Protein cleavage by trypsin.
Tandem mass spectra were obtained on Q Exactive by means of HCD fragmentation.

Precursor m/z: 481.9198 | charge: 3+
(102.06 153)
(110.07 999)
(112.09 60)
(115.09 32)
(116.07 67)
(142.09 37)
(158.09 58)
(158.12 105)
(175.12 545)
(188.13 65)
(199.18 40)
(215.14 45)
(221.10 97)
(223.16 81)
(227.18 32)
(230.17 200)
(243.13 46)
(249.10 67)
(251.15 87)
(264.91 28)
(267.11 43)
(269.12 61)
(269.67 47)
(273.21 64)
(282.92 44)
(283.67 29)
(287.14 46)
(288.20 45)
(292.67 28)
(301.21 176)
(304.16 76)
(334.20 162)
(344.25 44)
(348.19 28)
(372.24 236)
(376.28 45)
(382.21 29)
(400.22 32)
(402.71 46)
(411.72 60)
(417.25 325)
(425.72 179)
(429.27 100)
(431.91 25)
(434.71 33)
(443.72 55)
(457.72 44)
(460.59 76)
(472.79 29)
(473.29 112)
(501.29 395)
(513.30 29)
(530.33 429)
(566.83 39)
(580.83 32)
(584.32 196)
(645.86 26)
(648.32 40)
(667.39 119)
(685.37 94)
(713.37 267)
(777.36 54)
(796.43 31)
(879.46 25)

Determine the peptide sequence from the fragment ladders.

With a charge of 3+, the precursor at m/z 481.9198 amounts to 1442.738 Da as a neutral molecule.

y ions in order from the C-terminus, measured from water plus a proton (19.018):
y1 175.12: +156.10 = R
y2 304.16: +129.04 = E
y3 417.25: +113.09 = L/I
y4 530.33: +113.08 = L/I
y5 667.39: +137.06 = H
y6 796.43: +129.04 = E
From the last y ion to the whole peptide (MH+): 647.31 = an unassigned stretch

Here is the b series, read from the N-terminus and starting from a proton (1.007):
b1 301.21: +300.20 = A with the terminal +229.16
b2 372.24: +71.03 = A
b3 501.29: +129.05 = E
b4 648.32: +147.03 = M(+15.99)
b5 777.36: +129.04 = E

The peptide in the match is [TMT6plex]-AAEM[Oxidation]EHLLER, at 1442.739 Da by calculation. Note that the steps do not separate L from I.

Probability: 99%
Assignments: 102.06 [E immonium], 110.07 [H immonium], 112.09 [R-NH3 immonium], 158.09 [y1-NH3], 175.12 [y1], 199.18 [internal LL-CO], 215.14 [internal LE-CO], 223.16 [internal HL-CO], 227.18 [internal LL], 230.17 [whole tag], 243.13 [internal LE], 249.10 [internal EH-H2O], 251.15 [internal HL], 267.11 [internal EH], 273.21 [a1], 287.14 [y2-NH3], 301.21 [b1], 304.16 [y2], 334.20 [y5++], 344.25 [a2], 372.24 [b2], 400.22 [y3-NH3], 417.25 [y3], 457.72 [b6++], 460.59 [p-CH4SO+++], 473.29 [a3], 501.29 [b3], 513.30 [y4-NH3], 530.33 [y4], 584.32 [b4-CH4SO], 648.32 [b4], 667.39 [y5], 713.37 [b5-CH4SO], 777.36 [b5], 796.43 [y6], 879.46 [y7-CH4SO]